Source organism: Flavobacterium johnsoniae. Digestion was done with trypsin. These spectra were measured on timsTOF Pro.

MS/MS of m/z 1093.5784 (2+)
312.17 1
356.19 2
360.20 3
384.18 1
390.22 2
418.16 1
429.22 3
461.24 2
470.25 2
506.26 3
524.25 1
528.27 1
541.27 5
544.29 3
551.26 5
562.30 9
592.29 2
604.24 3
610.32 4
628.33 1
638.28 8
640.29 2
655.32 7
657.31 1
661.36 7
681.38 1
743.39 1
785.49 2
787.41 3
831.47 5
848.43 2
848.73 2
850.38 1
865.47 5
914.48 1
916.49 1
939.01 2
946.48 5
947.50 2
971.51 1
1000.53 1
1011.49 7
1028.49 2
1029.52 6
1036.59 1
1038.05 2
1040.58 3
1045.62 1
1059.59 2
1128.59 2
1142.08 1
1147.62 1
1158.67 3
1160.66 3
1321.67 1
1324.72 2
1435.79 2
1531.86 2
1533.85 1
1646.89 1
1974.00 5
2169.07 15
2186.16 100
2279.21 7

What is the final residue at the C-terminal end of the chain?
R (arginine).

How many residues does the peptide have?
The peptide is 20 residues long.

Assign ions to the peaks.
360.20 y3 +ANR; 461.24 y4 +T; 562.30 y5 +T; 661.36 y6 +V; 831.47 y8 +GL; 946.48 y9 +D; 1059.59 y10 +I; 1158.67 y11 +V; 1531.86 y14 +PLY; 356.19 b3 +NLQ; 541.27 b5 +NA; 655.32 b6 +N; 865.47 b8 +PL; 544.29 y5-H2O; 971.51 y18-NH3(2+); 524.25 b5-NH3; 638.28 b6-NH3; 848.43 b8-NH3; 1011.49 b9-NH3; 2186.16 precursor

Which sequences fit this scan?
NLQNANPLYVIDGLVTTANR, 99%

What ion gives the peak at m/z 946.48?
Ion: y9. m/z: 946.48. Corresponds to the last 9 residues (DGLVTTANR), charge 1+.

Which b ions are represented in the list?
b3, b5, b6 and b8.

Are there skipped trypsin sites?
Missed sites: 0.